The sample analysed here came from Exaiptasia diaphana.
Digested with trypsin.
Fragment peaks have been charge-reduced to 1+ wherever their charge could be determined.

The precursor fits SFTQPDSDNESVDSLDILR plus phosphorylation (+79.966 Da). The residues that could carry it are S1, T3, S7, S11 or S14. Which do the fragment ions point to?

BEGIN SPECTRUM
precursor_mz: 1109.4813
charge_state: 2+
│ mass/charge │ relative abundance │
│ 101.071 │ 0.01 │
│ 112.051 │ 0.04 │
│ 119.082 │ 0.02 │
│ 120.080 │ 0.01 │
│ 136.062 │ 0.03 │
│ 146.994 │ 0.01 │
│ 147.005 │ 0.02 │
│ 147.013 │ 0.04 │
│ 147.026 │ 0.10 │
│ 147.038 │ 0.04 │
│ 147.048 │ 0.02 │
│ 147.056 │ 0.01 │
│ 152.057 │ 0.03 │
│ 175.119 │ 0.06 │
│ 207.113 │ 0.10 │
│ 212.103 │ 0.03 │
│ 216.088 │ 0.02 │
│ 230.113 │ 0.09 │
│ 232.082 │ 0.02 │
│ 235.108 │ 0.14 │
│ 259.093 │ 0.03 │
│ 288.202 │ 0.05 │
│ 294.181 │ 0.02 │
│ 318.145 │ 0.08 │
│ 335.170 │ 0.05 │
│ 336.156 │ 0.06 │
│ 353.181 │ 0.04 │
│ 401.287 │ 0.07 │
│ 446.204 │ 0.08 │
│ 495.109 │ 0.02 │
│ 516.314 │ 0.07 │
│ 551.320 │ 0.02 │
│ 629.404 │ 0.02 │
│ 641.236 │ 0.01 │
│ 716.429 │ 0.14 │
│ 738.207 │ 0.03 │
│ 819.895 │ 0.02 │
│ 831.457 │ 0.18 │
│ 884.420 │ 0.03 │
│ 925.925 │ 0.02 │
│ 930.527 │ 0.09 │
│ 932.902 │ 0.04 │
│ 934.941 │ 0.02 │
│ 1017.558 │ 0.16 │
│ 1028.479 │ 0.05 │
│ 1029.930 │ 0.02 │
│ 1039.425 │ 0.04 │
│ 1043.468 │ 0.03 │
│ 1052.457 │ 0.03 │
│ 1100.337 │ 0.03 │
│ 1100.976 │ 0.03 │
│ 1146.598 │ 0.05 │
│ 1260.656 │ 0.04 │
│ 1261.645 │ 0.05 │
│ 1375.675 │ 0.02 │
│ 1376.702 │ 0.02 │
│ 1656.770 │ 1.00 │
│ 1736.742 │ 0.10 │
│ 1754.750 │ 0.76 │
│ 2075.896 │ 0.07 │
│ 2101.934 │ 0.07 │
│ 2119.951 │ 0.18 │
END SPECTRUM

b3 at 336.156 and y15 at 1754.750: consistent with S7, not with T3. The ions y9 at 1017.558, y10 at 1146.598 and y11 at 1260.656 fit S7 and not S11. Localization to S7 is in line with b2 at 235.108, b3 at 336.156 and y15 at 1754.750; localization to S1 is not. The site is S7, and the peptide is written SFTQPDS[+79.9663]DNESVDSLDILR.

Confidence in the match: 99%
What each peak is:
175.119: y1
288.202: y2
401.287: y3
516.314: y4
629.404: y5
716.429: y6
831.457: y7
930.527: y8
1017.558: y9
1146.598: y10
1260.656: y11
1375.675: y12
1754.750: y15
235.108: b2
336.156: b3
1656.770: y15-H3PO4
1736.742: y15-H2O
932.902: y16-H2O^2+
318.145: b3-H2O
446.204: b4-H2O
207.113: a2
1100.976: parent-NH3^2+
212.103: internal TQ-H2O
230.113: internal TQ
495.109: internal PDS[+79.9663]D
101.071: imm. Q
120.080: imm. F